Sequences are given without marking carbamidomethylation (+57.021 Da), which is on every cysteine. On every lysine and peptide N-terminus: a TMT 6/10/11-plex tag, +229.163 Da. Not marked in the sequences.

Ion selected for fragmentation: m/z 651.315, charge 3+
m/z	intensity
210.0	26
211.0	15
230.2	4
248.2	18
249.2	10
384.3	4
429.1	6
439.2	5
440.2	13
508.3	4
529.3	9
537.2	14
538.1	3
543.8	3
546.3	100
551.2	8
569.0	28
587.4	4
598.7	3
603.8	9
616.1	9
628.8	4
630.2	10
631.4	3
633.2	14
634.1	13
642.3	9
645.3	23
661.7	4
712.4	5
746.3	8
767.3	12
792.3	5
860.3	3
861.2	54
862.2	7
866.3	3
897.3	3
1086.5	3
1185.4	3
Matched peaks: 529.3 -> y4; 630.2 -> y5; 767.3 -> y6; 384.3 -> y6^2; 866.3 -> y7; 546.3 -> y10^2; 603.8 -> y11^2; 746.3 -> b6; 861.2 -> b7; 508.3 -> b9^2; 1086.5 -> b10; 543.8 -> b10^2; 1185.4 -> b11; 712.4 -> b13^2; 537.2 -> y10-H2O^2; 645.3 -> parent-H2O^3; 862.2 -> b7+i
Best candidate: SGAEGDDPGAVHTPQER (strong)
Modified residues: only the fixed ones | Share of listed intensity explained: 56% | Cleavages seen: 7 of 16 | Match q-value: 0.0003 | Source protein: HEAT repeat-containing protein 6 (Heatr6, Q6P1G0) | Protein positions: 1115-1131 | Taxon: Mus musculus | Measured neutral mass: 1950.923 Da | Order not fixed by the main ion series: S1-D6, P8-G9, P14-R17

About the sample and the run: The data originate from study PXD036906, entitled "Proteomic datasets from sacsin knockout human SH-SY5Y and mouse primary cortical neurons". The sample is from Mus musculus. Cleavage enzyme: trypsin. The spectra were recorded with CID fragmentation. Fragment tolerance: 0.5 m/z.